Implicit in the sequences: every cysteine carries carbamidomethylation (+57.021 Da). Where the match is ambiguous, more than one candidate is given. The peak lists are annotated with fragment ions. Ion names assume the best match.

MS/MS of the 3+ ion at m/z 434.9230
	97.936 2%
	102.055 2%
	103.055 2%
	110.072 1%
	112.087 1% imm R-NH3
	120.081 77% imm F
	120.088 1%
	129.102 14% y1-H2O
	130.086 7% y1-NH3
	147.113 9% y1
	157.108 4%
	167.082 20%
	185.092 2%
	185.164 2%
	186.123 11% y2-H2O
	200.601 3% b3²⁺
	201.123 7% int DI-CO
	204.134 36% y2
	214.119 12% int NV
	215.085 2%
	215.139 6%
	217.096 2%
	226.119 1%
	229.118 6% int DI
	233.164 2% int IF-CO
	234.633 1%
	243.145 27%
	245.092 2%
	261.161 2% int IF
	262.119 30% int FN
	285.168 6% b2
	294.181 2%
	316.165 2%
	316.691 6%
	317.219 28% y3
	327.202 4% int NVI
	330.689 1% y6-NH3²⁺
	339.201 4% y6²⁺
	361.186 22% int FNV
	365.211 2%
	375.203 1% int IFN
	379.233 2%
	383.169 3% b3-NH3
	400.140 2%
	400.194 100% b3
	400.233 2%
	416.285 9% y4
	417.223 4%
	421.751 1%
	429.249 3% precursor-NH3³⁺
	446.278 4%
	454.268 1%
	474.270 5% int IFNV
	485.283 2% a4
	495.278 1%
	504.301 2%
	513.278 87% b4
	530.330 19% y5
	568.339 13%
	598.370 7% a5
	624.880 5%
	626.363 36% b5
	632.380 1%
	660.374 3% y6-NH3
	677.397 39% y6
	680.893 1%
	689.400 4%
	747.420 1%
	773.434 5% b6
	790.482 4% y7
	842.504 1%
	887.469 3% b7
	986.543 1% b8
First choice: RQDIIFNVIGK, probability 99%
Modifications: none
Precursor mass error: +1.2 ppm
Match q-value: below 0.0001
Organism: Nematostella vectensis
Observed mass: 1301.747 Da

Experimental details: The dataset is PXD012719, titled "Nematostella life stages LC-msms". The sample was taken from Nematostella vectensis. The digesting enzyme was trypsin. Spectra were acquired by HCD fragmentation; the instrument was Q Exactive.